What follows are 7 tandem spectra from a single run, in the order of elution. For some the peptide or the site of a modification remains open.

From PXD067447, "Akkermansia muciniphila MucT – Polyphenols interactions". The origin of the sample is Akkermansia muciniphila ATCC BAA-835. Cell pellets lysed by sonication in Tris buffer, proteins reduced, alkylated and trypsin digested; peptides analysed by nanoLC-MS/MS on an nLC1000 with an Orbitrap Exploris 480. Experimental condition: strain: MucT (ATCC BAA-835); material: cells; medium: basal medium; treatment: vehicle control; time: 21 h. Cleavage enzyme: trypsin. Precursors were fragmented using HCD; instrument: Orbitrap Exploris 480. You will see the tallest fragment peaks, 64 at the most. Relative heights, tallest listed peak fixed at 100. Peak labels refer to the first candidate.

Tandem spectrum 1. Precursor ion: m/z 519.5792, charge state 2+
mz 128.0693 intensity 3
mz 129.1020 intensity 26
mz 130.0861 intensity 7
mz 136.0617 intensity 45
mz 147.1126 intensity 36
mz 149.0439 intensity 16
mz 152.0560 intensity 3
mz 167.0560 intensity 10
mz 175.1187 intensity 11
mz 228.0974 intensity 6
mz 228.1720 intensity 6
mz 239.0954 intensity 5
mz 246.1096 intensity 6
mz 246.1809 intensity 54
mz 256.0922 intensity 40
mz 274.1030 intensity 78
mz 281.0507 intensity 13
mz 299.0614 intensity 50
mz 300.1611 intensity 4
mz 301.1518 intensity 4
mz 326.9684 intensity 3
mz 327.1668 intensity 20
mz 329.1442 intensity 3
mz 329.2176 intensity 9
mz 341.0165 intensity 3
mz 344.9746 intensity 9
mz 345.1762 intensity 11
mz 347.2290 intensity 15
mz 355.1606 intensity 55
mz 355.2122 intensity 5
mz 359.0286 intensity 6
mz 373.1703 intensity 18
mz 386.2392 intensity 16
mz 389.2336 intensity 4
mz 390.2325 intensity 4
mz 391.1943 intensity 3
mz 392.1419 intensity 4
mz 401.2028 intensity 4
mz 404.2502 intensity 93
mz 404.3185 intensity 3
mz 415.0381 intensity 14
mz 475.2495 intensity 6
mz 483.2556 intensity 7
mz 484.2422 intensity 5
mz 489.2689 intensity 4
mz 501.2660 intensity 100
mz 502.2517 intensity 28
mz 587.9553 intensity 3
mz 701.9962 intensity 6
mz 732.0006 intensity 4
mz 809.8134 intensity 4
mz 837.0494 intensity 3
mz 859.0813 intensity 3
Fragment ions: -
Shortlist: none found

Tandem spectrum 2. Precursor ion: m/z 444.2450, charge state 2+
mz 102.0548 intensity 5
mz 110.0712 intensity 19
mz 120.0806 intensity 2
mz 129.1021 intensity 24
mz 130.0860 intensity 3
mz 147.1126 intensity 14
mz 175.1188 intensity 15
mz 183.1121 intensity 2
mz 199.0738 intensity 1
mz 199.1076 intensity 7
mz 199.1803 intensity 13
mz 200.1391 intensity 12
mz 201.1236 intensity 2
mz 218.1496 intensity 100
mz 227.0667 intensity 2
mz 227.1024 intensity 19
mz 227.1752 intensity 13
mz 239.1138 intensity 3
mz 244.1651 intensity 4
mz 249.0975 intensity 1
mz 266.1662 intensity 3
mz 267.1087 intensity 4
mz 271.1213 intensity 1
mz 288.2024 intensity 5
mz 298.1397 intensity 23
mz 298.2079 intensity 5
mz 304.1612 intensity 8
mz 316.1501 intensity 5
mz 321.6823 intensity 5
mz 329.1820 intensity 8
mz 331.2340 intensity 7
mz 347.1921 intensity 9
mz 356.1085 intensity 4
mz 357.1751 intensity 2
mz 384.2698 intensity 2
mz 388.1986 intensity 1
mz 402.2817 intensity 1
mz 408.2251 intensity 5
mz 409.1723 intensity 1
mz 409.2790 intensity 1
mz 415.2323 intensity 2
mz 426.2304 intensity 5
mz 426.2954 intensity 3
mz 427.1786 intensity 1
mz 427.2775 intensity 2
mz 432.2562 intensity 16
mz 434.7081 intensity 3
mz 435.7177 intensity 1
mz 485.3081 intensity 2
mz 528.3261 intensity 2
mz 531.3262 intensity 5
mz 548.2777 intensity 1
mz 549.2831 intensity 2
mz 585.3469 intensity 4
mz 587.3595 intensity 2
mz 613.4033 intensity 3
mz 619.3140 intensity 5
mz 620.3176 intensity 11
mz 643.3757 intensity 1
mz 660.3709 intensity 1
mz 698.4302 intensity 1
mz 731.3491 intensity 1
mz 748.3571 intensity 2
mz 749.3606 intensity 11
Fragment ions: -
Shortlist: none found

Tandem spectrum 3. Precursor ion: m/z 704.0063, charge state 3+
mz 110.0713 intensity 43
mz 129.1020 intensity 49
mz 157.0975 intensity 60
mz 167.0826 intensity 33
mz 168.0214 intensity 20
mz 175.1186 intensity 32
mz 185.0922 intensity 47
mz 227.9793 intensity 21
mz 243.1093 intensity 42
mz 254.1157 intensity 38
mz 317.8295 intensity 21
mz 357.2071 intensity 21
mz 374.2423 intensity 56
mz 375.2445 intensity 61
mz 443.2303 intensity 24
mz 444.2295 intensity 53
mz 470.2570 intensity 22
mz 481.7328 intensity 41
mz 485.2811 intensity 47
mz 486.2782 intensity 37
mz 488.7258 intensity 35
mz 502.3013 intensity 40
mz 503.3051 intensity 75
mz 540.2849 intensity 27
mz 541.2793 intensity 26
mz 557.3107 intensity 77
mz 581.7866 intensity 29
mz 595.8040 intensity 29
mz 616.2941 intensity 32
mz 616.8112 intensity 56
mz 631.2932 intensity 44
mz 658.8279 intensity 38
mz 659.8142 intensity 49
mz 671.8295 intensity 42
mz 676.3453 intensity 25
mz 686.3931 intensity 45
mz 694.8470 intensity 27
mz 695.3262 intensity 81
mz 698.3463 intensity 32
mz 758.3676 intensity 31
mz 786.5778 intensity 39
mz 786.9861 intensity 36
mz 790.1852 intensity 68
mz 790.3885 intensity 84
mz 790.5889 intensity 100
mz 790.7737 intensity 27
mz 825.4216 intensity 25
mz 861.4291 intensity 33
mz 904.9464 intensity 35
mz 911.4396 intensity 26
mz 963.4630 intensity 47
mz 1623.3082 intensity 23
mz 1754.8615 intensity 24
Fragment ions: -
Shortlist: unidentified

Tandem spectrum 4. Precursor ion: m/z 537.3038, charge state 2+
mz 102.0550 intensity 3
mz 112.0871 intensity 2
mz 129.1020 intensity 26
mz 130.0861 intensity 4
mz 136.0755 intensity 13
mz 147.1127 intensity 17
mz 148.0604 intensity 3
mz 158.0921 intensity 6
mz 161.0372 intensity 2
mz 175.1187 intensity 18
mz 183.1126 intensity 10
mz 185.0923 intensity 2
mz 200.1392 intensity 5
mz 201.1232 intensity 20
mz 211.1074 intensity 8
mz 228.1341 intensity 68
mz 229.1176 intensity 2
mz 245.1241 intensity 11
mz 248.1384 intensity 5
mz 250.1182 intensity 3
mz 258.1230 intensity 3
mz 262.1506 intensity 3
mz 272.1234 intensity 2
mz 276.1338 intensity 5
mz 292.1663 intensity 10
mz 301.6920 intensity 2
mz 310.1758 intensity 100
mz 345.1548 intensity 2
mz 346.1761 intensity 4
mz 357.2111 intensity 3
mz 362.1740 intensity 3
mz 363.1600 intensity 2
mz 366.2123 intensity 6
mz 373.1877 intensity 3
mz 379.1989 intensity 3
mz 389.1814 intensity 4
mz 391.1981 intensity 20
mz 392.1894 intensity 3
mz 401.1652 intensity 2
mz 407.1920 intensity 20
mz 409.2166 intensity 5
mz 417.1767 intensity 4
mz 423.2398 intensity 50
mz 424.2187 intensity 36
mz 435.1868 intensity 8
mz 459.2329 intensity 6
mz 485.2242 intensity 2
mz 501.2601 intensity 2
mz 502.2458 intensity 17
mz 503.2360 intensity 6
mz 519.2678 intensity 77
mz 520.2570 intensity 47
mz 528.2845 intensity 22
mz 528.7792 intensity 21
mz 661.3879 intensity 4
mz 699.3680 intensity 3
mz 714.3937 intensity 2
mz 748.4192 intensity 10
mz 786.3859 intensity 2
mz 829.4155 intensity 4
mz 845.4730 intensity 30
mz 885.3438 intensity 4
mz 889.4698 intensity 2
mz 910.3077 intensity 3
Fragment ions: -
Shortlist: unassigned

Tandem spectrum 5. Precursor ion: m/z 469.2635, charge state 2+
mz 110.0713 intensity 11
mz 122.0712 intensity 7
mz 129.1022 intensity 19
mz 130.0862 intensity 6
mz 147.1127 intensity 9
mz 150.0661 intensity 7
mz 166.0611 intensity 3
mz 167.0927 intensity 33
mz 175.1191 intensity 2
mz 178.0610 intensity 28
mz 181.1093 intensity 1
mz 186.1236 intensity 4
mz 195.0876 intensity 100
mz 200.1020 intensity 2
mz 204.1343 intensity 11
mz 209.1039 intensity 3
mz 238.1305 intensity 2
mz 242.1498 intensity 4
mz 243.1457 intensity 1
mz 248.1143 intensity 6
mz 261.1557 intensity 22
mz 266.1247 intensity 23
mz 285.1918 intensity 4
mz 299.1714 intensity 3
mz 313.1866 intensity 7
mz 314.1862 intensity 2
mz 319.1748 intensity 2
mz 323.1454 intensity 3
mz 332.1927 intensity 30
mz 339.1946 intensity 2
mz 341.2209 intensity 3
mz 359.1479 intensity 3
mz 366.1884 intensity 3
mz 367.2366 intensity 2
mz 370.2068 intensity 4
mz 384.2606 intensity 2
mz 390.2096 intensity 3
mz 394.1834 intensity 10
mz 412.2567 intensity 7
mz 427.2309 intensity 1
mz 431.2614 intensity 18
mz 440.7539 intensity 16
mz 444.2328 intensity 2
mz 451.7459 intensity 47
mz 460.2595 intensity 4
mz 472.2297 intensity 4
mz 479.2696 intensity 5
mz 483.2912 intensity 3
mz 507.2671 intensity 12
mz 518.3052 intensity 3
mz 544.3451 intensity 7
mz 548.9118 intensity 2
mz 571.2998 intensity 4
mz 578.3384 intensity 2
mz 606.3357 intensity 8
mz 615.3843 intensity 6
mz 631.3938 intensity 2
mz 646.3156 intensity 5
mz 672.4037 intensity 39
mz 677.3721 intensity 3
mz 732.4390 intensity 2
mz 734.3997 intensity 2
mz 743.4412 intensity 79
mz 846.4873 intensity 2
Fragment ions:
* 147.1127 = y(1) +K
* 204.1343 = y(2) +G
* 209.1039 = b(2) +HA
* 734.3997 = b(7)
* 129.1022 = y(1)-H2O
* 130.0862 = y(1)-NH3
* 186.1236 = y(2)-H2O
* 181.1093 = a(2)
* 460.2595 = precursor-H2O 2+
* 110.0713 = imm. H
Shortlist:
1) HAK[+42.0106]ANGLGK, very weak, 20%
2) HAK[+42.0106]ANLGGK, very weak, 10%
The order of two neighbouring residues is in doubt.

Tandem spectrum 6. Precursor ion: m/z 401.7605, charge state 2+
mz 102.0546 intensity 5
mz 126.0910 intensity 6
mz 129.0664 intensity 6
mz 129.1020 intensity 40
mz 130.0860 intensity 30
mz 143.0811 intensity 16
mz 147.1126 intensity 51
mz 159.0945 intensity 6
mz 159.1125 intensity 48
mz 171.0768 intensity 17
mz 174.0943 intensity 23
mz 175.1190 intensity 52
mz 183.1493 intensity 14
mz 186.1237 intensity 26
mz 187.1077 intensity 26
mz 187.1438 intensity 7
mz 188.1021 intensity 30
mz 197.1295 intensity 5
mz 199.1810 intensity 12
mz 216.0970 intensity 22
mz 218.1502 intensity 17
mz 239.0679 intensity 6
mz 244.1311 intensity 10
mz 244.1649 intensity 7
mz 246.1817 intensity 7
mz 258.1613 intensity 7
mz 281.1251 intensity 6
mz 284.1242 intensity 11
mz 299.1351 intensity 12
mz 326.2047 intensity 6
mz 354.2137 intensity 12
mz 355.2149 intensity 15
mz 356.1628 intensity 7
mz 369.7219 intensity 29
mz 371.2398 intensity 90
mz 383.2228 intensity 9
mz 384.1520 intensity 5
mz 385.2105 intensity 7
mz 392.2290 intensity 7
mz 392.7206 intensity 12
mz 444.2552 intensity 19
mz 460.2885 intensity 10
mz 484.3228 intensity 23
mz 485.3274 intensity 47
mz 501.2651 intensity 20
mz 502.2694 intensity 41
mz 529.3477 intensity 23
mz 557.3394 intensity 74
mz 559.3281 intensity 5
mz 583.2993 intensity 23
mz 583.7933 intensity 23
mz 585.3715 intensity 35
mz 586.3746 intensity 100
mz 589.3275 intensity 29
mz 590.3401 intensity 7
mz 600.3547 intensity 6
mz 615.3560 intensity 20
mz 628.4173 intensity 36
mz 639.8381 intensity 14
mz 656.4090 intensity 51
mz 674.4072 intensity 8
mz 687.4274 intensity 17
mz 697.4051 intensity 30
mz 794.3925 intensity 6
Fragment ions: -
Shortlist: unassigned

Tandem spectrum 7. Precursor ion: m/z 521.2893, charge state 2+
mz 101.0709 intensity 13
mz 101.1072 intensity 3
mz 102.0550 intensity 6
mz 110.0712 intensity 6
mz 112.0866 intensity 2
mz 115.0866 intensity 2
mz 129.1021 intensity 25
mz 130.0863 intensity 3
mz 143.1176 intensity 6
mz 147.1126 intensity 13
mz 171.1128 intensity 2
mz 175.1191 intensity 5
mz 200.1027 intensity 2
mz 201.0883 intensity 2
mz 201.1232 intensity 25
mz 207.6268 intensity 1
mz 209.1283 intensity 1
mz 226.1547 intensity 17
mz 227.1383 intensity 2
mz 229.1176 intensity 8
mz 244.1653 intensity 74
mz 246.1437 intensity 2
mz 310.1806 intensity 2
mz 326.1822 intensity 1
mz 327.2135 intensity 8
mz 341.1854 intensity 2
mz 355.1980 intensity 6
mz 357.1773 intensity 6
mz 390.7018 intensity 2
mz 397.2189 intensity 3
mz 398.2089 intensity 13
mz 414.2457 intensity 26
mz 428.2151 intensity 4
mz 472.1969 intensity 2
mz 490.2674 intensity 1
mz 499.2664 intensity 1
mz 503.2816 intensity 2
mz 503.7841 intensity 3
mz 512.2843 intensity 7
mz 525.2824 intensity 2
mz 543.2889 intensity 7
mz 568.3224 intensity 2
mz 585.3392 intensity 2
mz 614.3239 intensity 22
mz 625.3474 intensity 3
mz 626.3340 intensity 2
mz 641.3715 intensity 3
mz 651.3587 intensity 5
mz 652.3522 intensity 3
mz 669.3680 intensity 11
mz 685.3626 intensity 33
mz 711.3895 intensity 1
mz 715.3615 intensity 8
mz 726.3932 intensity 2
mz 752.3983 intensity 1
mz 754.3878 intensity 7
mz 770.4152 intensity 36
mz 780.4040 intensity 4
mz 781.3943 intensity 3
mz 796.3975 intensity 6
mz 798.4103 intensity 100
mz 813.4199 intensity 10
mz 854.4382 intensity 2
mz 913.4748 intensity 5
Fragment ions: -
Shortlist: unassigned